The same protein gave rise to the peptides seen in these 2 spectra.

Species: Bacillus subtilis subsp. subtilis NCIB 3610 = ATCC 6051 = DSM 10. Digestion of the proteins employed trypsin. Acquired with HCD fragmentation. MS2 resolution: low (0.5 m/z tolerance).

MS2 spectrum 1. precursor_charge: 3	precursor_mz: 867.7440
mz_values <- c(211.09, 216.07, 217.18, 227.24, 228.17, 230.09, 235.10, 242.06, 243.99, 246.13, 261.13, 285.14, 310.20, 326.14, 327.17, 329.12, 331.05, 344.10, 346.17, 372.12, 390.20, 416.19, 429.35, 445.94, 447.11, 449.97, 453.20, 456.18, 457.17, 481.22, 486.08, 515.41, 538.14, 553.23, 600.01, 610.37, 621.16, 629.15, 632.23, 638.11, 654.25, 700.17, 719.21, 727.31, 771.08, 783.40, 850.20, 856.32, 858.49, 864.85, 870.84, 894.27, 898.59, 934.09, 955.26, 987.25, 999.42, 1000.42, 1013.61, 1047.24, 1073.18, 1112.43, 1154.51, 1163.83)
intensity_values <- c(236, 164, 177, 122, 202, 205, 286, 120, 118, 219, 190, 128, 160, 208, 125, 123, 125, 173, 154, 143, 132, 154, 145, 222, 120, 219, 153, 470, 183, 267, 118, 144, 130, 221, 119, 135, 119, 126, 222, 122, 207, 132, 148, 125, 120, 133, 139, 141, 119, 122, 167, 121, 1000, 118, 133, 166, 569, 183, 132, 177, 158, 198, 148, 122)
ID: NDTDWSSQLVQSQITPFTYENK - 0.99
Peak identities: 230.09 -> b2 | 261.13 -> y2 | 331.05 -> b3 | 372.12 -> y3-H2O | 390.20 -> y3 | 553.23 -> y4 | 632.23 -> b5 | 654.25 -> y5 | 719.21 -> b6 | 898.59 -> y15 2+ | 999.42 -> y8 | 1000.42 -> y8 M+1 | 1112.43 -> y9

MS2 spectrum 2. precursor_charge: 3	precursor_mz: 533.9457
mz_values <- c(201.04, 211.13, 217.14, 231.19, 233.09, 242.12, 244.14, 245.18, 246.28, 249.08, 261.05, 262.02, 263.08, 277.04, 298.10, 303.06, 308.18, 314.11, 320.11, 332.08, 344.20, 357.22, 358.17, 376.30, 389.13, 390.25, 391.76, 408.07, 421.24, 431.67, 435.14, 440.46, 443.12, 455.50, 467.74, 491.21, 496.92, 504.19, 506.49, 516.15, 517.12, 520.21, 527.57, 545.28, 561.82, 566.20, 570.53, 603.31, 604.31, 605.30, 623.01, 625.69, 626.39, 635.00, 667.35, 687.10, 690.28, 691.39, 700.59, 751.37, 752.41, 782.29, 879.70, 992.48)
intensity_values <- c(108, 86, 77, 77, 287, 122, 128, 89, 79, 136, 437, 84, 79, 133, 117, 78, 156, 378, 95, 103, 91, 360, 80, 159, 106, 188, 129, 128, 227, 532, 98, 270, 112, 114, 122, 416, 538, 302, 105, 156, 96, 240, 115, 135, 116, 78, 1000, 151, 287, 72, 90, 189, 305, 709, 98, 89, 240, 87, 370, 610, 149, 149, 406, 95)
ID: EAMEFLQFLTSKR - 0.99
Peak identities: 201.04 -> b2 | 231.19 -> b4 2+ | 303.06 -> y2 | 332.08 -> b3 | 376.30 -> y6 2+ | 390.25 -> y3 | 440.46 -> y7 2+ | 443.12 -> b4-H2O | 491.21 -> y4 | 496.92 -> y8 2+ | 570.53 -> y9 2+ | 604.31 -> y5 | 605.30 -> y5 M+1 | 635.00 -> y10 2+ | 700.59 -> y11 2+ | 751.37 -> y6 | 752.41 -> y6 M+1 | 992.48 -> y8

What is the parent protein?
Uncharacterized ABC transporter extracellular-binding protein YurO (yurO, O32156).

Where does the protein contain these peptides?
NDTDWSSQLVQSQITPFTYENK (118-139), EAMEFLQFLTSKR (320-332).

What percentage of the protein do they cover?
35 of 422 residues covered (8%).